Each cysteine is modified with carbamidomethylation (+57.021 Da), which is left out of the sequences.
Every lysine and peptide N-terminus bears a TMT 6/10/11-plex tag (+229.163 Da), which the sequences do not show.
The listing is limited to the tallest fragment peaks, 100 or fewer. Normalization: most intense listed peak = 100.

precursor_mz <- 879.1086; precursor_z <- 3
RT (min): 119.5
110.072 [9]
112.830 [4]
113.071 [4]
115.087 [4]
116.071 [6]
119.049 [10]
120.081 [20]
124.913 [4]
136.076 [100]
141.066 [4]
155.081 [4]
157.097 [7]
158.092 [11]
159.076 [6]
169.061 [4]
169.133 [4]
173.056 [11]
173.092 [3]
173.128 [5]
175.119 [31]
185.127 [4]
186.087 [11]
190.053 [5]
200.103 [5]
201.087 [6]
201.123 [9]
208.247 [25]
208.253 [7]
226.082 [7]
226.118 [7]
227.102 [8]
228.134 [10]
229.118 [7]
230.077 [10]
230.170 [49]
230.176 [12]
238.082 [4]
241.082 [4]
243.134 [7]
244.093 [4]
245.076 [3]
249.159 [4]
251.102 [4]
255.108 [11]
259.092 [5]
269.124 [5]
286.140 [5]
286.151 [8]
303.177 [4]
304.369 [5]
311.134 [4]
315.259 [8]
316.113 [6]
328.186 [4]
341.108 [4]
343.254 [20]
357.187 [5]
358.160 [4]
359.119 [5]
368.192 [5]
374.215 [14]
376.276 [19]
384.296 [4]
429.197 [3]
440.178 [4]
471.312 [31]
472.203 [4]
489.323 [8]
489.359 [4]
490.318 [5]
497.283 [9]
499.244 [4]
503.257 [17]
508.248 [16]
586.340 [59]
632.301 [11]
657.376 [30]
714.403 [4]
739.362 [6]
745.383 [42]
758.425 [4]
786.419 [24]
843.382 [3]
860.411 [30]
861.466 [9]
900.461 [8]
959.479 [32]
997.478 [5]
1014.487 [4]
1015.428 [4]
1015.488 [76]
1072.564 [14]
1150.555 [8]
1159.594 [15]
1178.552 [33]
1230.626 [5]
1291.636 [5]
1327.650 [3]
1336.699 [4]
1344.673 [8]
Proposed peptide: LQN[Deamidated]AENDYINASLVDIEEAQR
Reliability: almost certain
Could also be: none close
Elemental formula: C109[13C]4H180N29[15N]O42 | Calculated mass: 2634.2976 Da | Error: +2.4 ppm | Intensity explained: 72% | Bond coverage: 20 of 20 | From protein: Tyrosine-protein phosphatase non-receptor type 2 (PTPN2, P17706) | Protein positions: 61-81 | Precursor neutral mass: 2634.304 Da | Order not shown by the fragments: none
Peak annotations: 175.119 [y1] | 303.177 [y2] | 374.215 [y3] | 503.257 [y4] | 632.301 [y5] | 745.383 [y6] | 860.411 [y7] | 959.479 [y8] | 1072.564 [y9] | 1159.594 [y10] | 1230.626 [y11] | 1344.673 [y12] | 343.254 [b1] | 471.312 [b2] | 586.340 [b3] | 657.376 [b4] | 786.419 [b5] | 900.461 [b6] | 1015.488 [b7] | 1178.552 [b8] | 1291.636 [b9] | 158.092 [y1-NH3] | 286.151 [y2-NH3] | 357.187 [y3-NH3] | 843.382 [y7-NH3] | 1327.650 [y12-NH3] | 997.478 [b7-H2O] | 315.259 [a1] | 758.425 [a5] | 1150.555 [a8] | 141.066 [internal AS-H2O] | 159.076 [internal AS] | 173.092 [internal AE-CO] | 173.128 [internal SL-CO] | 186.087 [internal NA] | 200.103 [internal AQ] | 201.087 [internal AE] | 201.123 [internal SL] | 228.134 [internal IN] | 229.118 [internal DI] | 230.077 [internal ND] | 241.082 [internal EE-H2O] | 243.134 [internal IE] | 244.093 [internal QN[Deamidated]] | 259.092 [internal EE] | 316.113 [internal N[Deamidated]AE] | 328.186 [internal LVD] | 341.108 [internal END-H2O] | 358.160 [internal DIE] | 359.119 [internal END] | 136.076 [Y immonium] | 230.170 [cleaved tag]

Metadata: Biological source: Homo sapiens. Sample conditions: run type: fraction series; material: cells; fraction: 2. The protease used was trypsin. The measurements used Q Exactive HF as the mass spectrometer and HCD for fragmentation.